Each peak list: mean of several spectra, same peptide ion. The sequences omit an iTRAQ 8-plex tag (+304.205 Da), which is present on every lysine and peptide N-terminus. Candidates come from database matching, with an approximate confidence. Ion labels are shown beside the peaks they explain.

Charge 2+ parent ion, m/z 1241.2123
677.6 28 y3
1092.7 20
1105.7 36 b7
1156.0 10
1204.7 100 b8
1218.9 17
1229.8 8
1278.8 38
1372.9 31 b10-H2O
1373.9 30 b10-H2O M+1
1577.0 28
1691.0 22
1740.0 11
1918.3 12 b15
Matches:
1. NPLNYAQVSVLADDILK: 90%
Modified residues: only the fixed ones
Monoisotopic mass: 2480.4100 Da
Share of listed intensity explained: 61%
Backbone bonds with an ion: 4 of 16
Protein match: ATP synthase subunit gamma, mitochondrial (ATPC, Q96250)
Protein's organism: Arabidopsis thaliana
Residues the ladder does not order: N1-Q7, S9-D14, L16-K17

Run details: Source species: Arabidopsis thaliana. Precursor fragmentation: CID. Fragment masses are of low resolution, good to about 0.5 m/z.